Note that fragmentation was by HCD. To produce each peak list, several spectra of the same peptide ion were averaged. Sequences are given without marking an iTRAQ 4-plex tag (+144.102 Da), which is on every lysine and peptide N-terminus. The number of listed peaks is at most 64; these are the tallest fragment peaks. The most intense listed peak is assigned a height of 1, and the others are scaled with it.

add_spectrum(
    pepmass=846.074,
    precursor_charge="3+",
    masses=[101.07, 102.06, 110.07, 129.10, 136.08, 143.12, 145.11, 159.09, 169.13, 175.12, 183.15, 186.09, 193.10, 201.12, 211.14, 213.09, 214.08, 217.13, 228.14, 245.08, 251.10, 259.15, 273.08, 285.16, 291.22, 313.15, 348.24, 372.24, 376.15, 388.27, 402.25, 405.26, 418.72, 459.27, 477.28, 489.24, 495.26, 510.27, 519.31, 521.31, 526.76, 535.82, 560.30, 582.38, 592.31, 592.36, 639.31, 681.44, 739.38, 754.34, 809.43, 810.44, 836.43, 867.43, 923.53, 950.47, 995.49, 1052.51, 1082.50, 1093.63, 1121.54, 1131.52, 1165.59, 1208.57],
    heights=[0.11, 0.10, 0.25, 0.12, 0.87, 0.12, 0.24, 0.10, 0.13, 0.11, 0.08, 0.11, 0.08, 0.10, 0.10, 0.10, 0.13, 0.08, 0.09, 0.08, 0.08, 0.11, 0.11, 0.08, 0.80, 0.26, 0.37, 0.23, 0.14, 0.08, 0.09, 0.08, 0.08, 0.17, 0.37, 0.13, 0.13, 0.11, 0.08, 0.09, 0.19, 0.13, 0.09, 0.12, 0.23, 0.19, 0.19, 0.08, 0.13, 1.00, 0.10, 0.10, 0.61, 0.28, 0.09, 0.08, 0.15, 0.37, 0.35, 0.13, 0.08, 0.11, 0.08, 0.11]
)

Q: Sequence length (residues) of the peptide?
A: It contains 20 residues.

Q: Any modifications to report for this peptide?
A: Modifications to report: none.

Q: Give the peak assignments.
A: y1 at 291.22, y2 at 348.24, y3 at 477.28, y4 at 592.31, y5 at 739.38, y6 at 836.43, y6++ at 418.72, y7 at 950.47, y9 at 1121.54, y10 at 1208.57, b3 at 510.27, b4 at 639.31, b5 at 754.34, b6 at 867.43, b7 at 995.49, b8 at 1052.51, b9 at 1165.59, y3-H2O at 459.27, int QG at 186.09, int ED at 245.08, int YS at 251.10, imm(Q) at 101.07, imm(E) at 102.06, imm(Y) at 136.08, whole tag at 145.11

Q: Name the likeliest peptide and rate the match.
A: TTYEDIQGLYSGNNPFDEGK (prob. 0.99)

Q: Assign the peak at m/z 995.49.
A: The ion b7 gives the peak at m/z 995.49; it corresponds to the first 7 residues (TTYEDIQ), charge 1+.

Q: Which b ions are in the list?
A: b3, b4, b5, b6, b7, b8 and b9.